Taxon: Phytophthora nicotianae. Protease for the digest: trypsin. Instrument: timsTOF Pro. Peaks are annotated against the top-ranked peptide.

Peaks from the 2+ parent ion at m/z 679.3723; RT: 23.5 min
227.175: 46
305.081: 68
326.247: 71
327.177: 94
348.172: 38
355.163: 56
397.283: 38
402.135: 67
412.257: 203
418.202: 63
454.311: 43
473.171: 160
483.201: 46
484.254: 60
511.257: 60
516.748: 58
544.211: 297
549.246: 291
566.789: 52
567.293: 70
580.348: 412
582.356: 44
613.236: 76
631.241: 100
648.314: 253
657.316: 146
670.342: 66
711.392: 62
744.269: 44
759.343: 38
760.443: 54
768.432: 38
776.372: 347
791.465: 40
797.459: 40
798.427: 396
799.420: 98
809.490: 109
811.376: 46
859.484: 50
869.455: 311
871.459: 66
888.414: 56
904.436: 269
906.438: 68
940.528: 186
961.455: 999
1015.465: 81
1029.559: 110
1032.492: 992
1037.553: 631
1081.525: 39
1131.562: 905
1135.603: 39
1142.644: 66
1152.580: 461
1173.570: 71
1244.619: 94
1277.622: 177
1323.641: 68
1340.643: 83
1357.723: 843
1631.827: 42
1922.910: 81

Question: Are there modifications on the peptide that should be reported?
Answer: No, none to report.

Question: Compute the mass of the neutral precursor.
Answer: From (m/z − 1.00728) × 2 we get 1356.730 Da.

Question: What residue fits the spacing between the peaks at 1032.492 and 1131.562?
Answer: The step is 99.070; valine (V) has residue mass 99.068 and matches it.

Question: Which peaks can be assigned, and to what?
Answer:
418.202: y4+
549.246: y5+
648.314: y6+
776.372: y7+
904.436: y8+
961.455: y9+
1032.492: y10+
516.748: y10++
1131.562: y11+
227.175: b2+
326.247: b3+
397.283: b4+
454.311: b5+
582.356: b6+
809.490: b8+
940.528: b9+
759.343: y7-NH3+
1015.465: y10-NH3+
1357.723: precursor+

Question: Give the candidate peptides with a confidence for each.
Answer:
  LLVAGQQVMAGDR (confidence 99%)

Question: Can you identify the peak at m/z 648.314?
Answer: m/z 648.314 is identified as y6+, representing the last 6 residues (VMAGDR), charge 1+.

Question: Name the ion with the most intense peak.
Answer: The ion y9+ gives the peak at m/z 961.455; it corresponds to the last 9 residues (GQQVMAGDR), charge 1+.